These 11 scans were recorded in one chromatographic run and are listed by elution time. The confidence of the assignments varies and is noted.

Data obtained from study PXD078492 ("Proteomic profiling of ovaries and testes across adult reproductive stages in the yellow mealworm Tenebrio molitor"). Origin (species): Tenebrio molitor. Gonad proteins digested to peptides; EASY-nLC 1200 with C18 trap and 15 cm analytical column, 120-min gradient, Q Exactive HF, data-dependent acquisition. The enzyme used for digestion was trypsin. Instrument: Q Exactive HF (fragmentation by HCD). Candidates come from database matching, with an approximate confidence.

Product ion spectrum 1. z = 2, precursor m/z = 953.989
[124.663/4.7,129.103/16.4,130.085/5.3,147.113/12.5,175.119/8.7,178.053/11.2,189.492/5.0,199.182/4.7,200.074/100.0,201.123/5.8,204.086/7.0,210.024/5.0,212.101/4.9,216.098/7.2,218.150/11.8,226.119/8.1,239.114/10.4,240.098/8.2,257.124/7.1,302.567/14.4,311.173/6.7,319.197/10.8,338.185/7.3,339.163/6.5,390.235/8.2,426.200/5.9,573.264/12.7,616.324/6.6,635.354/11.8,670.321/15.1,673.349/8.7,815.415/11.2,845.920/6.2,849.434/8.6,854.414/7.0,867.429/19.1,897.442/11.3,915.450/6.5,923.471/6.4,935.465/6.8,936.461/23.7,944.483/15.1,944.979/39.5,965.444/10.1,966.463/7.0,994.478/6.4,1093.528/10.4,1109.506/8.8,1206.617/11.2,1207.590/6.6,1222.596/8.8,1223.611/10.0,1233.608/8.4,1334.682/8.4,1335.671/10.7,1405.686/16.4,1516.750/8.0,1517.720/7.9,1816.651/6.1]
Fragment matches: 147.113 y_1, 923.471 y_7, 994.478 y_8, 1109.506 y_9, 1222.596 y_10, 1335.671 y_11, 257.124 b_2, 129.103 y_1-18, 130.085 y_1-17, 239.114 b_2-18, 240.098 b_2-17, 338.185 b_3-18, 339.163 b_3-17, 426.200 b_4-17, 966.463 b_9-17, 944.483 p-18(2+), 944.979 p-17(2+)
Plausible peptides:
1. QQVSQLLDANYDQQKK with an M+1 precursor (0.90)
Calculated mass: 1904.9592 Da

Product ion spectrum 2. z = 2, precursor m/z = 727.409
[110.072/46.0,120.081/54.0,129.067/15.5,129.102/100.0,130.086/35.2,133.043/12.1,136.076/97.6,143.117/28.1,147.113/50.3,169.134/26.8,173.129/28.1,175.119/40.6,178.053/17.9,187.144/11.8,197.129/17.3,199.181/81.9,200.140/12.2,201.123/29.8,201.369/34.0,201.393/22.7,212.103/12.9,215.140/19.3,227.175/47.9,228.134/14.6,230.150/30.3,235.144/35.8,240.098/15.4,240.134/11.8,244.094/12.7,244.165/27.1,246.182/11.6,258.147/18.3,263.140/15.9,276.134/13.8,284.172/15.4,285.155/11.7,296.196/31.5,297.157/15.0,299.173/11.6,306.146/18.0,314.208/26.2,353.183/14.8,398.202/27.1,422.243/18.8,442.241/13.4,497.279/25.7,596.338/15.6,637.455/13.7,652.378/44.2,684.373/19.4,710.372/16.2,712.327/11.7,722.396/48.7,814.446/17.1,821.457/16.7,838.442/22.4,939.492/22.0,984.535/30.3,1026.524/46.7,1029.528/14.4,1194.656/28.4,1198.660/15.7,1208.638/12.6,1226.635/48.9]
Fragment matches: 147.113 y_1, 284.172 y_2, 442.241 y_4, 652.378 y_6, 838.442 y_8, 939.492 y_9, 1026.524 y_10, 1226.635 y_12, 227.175 b_2, 314.208 b_3, 129.102 y_1-18, 130.086 y_1-17, 1208.638 y_12-18, 296.196 b_3-18, 199.181 a_2, 110.072 imm(H)
Plausible peptides:
1. IISLSTGEPLGTHK with an M+1 precursor (0.99)
Calculated mass: 1451.7984 Da

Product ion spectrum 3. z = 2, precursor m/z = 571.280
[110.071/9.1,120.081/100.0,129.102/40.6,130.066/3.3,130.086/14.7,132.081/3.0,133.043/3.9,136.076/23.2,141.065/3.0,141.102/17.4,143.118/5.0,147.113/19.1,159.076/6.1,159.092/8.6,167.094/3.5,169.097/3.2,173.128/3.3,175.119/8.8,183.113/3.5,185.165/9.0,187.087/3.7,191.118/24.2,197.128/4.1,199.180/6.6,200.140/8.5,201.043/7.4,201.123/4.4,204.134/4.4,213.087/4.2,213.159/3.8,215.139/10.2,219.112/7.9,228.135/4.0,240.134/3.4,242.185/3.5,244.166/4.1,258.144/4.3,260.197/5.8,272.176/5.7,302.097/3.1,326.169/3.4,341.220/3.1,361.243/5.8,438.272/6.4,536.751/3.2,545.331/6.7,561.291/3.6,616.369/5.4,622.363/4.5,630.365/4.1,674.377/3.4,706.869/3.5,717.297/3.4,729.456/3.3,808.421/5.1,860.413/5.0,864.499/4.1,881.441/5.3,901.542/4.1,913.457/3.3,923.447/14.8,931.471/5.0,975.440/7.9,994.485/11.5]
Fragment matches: 147.113 y_1, 260.197 y_2, 361.243 y_3, 808.421 y_6, 923.447 y_7, 994.485 y_8, 219.112 b_2, 129.102 y_1-18, 130.086 y_1-17, 242.185 y_2-18, 191.118 a_2, 120.081 imm(F)
Plausible peptides:
1. FADE[+57.0215]NFTLK (0.75)

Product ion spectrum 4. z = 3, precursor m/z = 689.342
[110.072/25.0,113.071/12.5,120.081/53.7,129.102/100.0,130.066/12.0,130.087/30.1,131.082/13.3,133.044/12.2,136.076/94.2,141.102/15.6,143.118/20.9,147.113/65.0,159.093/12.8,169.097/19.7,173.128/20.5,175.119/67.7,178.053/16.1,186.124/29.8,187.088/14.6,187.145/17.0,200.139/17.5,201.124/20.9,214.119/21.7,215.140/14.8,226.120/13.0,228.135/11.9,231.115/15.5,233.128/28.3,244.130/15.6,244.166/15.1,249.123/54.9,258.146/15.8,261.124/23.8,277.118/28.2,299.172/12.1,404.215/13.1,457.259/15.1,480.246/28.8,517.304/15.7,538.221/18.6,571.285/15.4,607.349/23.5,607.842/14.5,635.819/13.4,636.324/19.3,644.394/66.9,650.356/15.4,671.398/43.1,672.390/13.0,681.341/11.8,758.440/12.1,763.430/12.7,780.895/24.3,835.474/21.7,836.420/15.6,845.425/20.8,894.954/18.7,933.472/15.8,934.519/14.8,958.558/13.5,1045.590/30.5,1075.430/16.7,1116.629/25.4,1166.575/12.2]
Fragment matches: 147.113 y_1, 480.246 y_4, 650.356 y_6, 763.430 y_7, 780.895 y_14(2+), 845.425 y_15(2+), 894.954 y_16(2+), 277.118 b_2, 129.102 y_1-18, 130.087 y_1-17, 258.146 y_2-18, 130.066 y_2-17(2+), 635.819 y_11-18(2+), 836.420 y_15-18(2+), 249.123 a_2, 228.135 internal AVG, 110.072 imm(H), 120.081 imm(F), 133.044 imm(C(cam)), 636.324 y_11-18(2+) isotope
Plausible peptides:
1. EFVESGKHEC[+57.0215]VLAVGFEK with an M+1 precursor (0.90)
Calculated mass: 2063.9986 Da

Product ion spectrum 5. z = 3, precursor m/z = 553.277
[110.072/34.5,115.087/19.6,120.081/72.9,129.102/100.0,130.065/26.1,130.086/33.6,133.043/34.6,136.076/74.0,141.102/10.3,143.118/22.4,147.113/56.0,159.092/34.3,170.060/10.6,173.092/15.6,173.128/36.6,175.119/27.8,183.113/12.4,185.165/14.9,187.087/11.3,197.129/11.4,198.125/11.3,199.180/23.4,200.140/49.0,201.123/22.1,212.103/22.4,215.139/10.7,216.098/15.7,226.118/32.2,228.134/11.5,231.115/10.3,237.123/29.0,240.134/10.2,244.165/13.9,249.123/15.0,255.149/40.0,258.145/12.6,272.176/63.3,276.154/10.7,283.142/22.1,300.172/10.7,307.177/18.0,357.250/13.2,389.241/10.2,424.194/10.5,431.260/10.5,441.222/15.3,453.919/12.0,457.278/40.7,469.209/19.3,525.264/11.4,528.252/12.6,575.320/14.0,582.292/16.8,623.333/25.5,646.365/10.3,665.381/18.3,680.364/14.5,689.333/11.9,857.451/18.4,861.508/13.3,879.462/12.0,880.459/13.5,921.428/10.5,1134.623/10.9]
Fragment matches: 147.113 y_1, 258.145 y_5(2+), 921.428 y_8, 525.264 y_9(2+), 129.102 y_1-18, 130.086 y_1-17, 689.333 b_12-18(2+), 249.123 a_2, 120.081 imm(F), 136.076 imm(Y)
Plausible peptides:
1. EFLAFKENYGPVDK with an M+1 precursor (0.35)

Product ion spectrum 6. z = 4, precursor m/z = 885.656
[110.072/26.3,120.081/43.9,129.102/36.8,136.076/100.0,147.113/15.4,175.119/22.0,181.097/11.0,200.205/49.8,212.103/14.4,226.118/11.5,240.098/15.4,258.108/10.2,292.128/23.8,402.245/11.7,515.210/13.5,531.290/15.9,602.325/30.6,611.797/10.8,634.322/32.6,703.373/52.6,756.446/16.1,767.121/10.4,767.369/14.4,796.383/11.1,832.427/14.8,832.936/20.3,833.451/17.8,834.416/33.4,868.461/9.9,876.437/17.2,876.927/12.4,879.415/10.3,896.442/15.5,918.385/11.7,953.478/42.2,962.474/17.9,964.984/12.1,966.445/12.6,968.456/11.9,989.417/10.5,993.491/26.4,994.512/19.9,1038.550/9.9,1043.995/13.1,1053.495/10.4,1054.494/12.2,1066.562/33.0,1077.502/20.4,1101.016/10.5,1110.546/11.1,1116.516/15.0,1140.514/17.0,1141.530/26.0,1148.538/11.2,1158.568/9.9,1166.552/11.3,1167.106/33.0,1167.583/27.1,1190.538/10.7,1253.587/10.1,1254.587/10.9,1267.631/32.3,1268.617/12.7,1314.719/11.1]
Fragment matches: 175.119 y_1, 402.245 y_3, 531.290 y_4, 602.325 y_5, 703.373 y_6, 834.416 y_7, 962.474 y_8, 1077.502 y_9, 1043.995 y_18(2+), 1101.016 y_19(2+), 918.385 b_8, 989.417 b_9, 240.098 internal GEA-18, 258.108 internal GEA, 110.072 imm(H), 120.081 imm(F), 136.076 imm(Y)
Plausible peptides:
1. QAHMYTGEASNFNPQAHYQATLDQMTAELNR with an M+2 precursor (0.90)
Calculated mass: 3536.5838 Da

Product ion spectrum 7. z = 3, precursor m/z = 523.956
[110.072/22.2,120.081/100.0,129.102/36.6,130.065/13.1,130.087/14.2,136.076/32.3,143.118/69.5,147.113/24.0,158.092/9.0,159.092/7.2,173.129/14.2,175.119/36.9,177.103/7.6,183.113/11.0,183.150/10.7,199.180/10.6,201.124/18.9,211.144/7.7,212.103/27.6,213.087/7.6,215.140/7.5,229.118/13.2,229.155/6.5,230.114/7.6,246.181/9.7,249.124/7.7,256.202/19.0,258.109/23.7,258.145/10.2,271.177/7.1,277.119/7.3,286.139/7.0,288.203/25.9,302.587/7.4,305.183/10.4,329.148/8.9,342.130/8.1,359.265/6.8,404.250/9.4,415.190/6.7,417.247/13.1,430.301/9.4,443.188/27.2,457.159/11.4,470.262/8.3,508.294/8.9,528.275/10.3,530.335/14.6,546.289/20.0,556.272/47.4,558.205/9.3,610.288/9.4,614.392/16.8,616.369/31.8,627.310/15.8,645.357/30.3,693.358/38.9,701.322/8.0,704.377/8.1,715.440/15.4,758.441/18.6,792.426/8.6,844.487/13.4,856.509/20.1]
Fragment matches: 147.113 y_1, 246.181 y_2, 359.265 y_3, 430.301 y_4, 616.369 y_6, 715.440 y_7, 844.487 y_8, 258.109 b_2, 329.148 b_3, 443.188 b_4, 556.272 b_5, 627.310 b_6, 129.102 y_1-18, 130.087 y_1-17, 229.155 y_2-17, 610.288 b_6-17, 230.114 a_2, 528.275 a_5, 286.139 internal EVG
Plausible peptides:
1. [+57.0215]-AEANIAVEVGEALVK (0.70)

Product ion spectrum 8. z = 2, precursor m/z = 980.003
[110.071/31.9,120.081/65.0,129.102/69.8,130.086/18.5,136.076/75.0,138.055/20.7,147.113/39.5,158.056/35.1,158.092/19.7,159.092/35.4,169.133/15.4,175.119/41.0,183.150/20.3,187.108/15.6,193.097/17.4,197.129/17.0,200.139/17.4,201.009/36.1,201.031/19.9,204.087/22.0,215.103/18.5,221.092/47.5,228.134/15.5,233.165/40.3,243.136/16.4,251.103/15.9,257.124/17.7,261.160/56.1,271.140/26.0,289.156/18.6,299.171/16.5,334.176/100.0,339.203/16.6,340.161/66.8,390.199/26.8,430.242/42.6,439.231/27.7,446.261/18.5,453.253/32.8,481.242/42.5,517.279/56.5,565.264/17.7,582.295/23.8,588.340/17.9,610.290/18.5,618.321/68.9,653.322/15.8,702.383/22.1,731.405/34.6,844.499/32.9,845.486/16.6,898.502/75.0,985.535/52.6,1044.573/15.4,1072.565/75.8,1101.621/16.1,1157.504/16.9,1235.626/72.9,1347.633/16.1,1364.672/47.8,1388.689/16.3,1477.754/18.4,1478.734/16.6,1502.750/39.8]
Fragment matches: 147.113 y_1, 446.261 y_4, 588.340 y_6, 702.383 y_7, 898.502 y_9, 985.535 y_10, 1072.565 y_11, 1235.626 y_12, 618.321 y_12(2+), 1364.672 y_13, 1477.754 y_14, 221.092 b_2, 334.176 b_3, 481.242 b_4, 129.102 y_1-18, 130.086 y_1-17, 1347.633 y_13-17, 193.097 a_2, 453.253 a_4, 169.133 internal PV-28, 197.129 internal PV, 233.165 internal IF-28, 243.136 internal LE, 251.103 internal YS, 257.124 internal NAA, 261.160 internal IF, 120.081 imm(F), 136.076 imm(Y)
Plausible peptides:
1. GYIFLEYSSPVNAAEAVK with an M+1 precursor (0.99)
Calculated mass: 1956.9833 Da

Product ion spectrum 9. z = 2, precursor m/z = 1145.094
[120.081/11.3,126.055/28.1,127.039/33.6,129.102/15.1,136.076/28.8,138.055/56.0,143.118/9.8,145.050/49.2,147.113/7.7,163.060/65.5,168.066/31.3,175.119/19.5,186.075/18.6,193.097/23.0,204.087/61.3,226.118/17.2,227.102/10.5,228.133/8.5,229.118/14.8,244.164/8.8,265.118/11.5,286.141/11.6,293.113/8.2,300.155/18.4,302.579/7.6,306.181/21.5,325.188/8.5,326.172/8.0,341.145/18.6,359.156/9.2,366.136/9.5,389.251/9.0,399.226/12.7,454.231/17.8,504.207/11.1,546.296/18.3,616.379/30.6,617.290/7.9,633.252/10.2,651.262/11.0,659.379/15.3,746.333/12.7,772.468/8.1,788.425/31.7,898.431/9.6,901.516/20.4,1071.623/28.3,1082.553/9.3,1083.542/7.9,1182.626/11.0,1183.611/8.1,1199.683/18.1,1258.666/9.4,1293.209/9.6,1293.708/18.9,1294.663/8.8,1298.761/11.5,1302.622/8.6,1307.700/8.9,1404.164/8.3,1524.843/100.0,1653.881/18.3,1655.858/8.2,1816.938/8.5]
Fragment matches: 175.119 y_1, 389.251 y_3, 616.379 y_5, 788.425 y_7, 901.516 y_8, 1071.623 y_10, 1199.683 y_11, 1298.761 y_12, 1524.843 y_14, 1653.881 y_15, 1816.938 y_16, 229.118 b_2, 300.155 b_3, 454.231 b_5-18, 617.290 b_6-18, 746.333 b_7-18, 286.141 internal IGD, 326.172 internal PEV, 359.156 internal DAAT, 399.226 internal LIGD, 136.076 imm(Y)
Plausible peptides:
1. IDAATYEPEVQGLIGDQVTLR with an M+1 precursor (0.99)
Calculated mass: 2287.1696 Da

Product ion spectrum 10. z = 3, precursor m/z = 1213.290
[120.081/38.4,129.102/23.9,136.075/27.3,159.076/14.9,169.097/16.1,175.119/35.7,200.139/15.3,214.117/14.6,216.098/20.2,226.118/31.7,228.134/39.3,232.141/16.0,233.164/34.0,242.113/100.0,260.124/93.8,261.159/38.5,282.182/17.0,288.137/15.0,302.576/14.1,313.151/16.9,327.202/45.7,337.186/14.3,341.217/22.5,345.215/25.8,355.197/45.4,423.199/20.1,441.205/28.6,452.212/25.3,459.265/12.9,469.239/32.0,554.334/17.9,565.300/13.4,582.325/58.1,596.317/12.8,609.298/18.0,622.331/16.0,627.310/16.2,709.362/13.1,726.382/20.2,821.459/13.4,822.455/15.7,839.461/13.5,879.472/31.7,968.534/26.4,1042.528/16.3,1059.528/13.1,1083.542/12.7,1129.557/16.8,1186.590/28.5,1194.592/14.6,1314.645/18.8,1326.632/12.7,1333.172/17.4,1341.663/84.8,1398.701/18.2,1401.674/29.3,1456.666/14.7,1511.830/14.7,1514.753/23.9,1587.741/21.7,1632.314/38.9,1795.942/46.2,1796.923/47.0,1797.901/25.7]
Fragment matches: 175.119 y_1, 821.459 y_6, 968.534 y_7, 1083.542 y_8, 1326.632 y_10, 1587.741 y_13, 1341.663 y_23(2+), 1632.314 y_29(2+), 159.076 b_2, 260.124 b_3, 1194.592 y_9-18, 1333.172 y_23-17(2+), 242.113 b_3-18, 355.197 b_4-18, 282.182 internal PLA, 341.217 internal INI, 469.239 internal PGSIN, 582.325 internal PGSINI, 120.081 imm(F), 136.075 imm(Y)
Plausible peptides:
1. TGTIPGSINIPLATLEQTLQSSSNEDFQNLYKR with an M+2 precursor (0.90)
Calculated mass: 3634.8479 Da

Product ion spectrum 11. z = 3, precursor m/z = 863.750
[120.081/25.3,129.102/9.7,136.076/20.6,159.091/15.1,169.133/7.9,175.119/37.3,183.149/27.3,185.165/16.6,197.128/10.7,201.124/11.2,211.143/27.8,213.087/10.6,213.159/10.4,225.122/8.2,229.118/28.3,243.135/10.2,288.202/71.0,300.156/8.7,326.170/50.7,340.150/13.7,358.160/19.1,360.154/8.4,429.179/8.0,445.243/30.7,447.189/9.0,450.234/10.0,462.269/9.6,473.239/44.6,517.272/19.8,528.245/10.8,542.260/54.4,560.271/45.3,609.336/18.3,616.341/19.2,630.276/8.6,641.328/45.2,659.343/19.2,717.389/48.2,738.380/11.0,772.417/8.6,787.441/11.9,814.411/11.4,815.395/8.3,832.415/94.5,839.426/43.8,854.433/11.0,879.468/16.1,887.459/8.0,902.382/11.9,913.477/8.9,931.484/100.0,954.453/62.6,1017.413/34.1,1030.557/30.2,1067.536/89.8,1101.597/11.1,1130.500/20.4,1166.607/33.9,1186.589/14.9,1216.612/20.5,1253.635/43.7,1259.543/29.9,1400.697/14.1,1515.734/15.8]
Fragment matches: 175.119 y_1, 288.202 y_2, 517.272 y_4, 616.341 y_5, 717.389 y_6, 832.415 y_7, 931.484 y_8, 1030.557 y_9, 1101.597 y_10, 1216.612 y_11, 213.159 b_2, 902.382 b_8, 1017.413 b_9, 1130.500 b_10, 1259.543 b_11, 814.411 y_7-18, 815.395 y_7-17, 913.477 y_8-18, 185.165 a_2, 300.156 internal IDA, 340.150 internal EDL-18, 358.160 internal EDL, 159.091 imm(W)
Plausible peptides:
1. LVGSDDWEDLEIDAVVDTVNDLR with an M+1 precursor (0.99)
Calculated mass: 2587.2290 Da